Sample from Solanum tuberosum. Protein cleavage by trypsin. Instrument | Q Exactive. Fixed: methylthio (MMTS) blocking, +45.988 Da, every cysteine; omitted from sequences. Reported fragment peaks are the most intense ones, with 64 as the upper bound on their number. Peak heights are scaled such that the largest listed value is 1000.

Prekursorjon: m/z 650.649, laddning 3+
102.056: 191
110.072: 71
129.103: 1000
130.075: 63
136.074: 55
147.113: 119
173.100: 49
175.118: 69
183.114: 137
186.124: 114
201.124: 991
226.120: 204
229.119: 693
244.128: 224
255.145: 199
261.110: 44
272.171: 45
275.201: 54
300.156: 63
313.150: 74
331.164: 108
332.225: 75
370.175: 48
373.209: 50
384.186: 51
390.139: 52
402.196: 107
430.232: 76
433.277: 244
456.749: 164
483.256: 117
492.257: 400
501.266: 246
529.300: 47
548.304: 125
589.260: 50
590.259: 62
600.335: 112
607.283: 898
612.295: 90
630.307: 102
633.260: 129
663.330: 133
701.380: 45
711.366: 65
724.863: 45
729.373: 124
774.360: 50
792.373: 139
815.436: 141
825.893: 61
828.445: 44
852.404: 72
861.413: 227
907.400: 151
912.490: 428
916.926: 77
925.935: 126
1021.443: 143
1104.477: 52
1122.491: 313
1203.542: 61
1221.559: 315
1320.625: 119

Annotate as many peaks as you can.
102.06 [immonium E] | 129.10 [y1-H2O] | 147.11 [y1] | 186.12 [internal GK] | 201.12 [a2] | 229.12 [b2] | 244.13 [internal DK] | 300.16 [b3] | 332.23 [y3] | 402.20 [internal ASDK] | 430.23 [internal SDKV] | 433.28 [y4] | 548.30 [y5] | 612.30 [b6-H2O] | 630.31 [b6] | 663.33 [y6] | 701.38 [a7] | 711.37 [b7-H2O] | 724.86 [y13(2+)] | 729.37 [b7] | 774.36 [y7-H2O] | 792.37 [y7] | 825.89 [y15(2+)] | 828.45 [b8] | 852.40 [y16-H2O(2+)] | 861.41 [y16(2+)] | 907.40 [y8] | 916.93 [y17-H2O(2+)] | 925.94 [y17(2+)] | 1021.44 [y9] | 1104.48 [y10-H2O] | 1122.49 [y10] | 1203.54 [y11-H2O] | 1221.56 [y11] | 1320.63 [y12]

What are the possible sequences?
VEASDKVVTNDEDDTGKK, very strong

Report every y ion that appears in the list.
y1, y3, y4, y5, y6, y7, y8, y9, y10, y11, y12, y13, y15, y16 and y17.

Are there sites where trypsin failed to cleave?
2 missed, following K6 and K17.

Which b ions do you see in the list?
b2, b3, b6, b7 and b8.

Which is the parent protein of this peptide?
Alpha-1,4 glucan phosphorylase L-1 isozyme, chloroplastic/amyloplastic (P04045), residues 518 to 535 (other genes whose proteins hold it: 2).